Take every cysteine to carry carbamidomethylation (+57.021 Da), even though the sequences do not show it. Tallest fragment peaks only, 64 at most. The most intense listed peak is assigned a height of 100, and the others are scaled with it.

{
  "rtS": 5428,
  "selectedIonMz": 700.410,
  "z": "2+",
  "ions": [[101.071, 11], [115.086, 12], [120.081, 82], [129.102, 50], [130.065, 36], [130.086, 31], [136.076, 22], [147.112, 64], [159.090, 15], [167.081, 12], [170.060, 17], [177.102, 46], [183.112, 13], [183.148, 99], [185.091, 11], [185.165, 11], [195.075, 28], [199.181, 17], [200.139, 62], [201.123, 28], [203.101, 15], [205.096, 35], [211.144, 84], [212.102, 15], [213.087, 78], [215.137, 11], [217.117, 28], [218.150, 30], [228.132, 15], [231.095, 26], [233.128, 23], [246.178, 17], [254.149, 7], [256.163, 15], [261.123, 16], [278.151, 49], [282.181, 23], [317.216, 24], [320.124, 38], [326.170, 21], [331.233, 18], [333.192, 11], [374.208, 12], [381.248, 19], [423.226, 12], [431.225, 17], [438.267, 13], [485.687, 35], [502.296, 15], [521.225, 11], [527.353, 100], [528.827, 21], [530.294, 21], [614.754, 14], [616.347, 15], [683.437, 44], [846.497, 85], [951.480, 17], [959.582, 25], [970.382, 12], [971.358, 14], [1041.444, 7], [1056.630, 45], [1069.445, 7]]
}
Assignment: ETLPLYGVPIAVK 99%
Mods: none
Theoretical neutral mass: 1398.8123 Da
Intensity explained: 42%
Backbone bonds with an ion: 9 of 12
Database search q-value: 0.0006
Taxon: Saccharomyces cerevisiae
Precursor neutral mass: 1398.805 Da
Residues the ladder does not order: E1-T2, G7-V8, P9-I10
Marked peaks:
m/z 129.102: y1-H2O
m/z 130.086: y1-NH3
m/z 136.076: imm. Y
m/z 147.112: y1
m/z 203.101: a2
m/z 213.087: b2-H2O
m/z 231.095: b2
m/z 246.178: y2
m/z 254.149: internal GVP
m/z 282.181: internal PIA
m/z 317.216: y3
m/z 326.170: b3-H2O
m/z 381.248: internal VPIA
m/z 423.226: b4-H2O
m/z 431.225: internal PLYG
m/z 527.353: y5
m/z 528.827: y10(2+)
m/z 530.294: internal PLYGV
m/z 683.437: y7
m/z 846.497: y8
m/z 959.582: y9
m/z 1056.630: y10

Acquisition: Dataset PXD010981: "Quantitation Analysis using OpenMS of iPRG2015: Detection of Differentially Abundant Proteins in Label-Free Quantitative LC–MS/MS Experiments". Sampled organism(s): Saccharomyces cerevisiae. Experimental condition: strain: S288c (ATCC 204508); material: tryptic digest of whole cells with spiked-in protein digests; spike-in mixture: sample 1. enzyme=trypsin. Instrument = Q Exactive; fragmentation = HCD.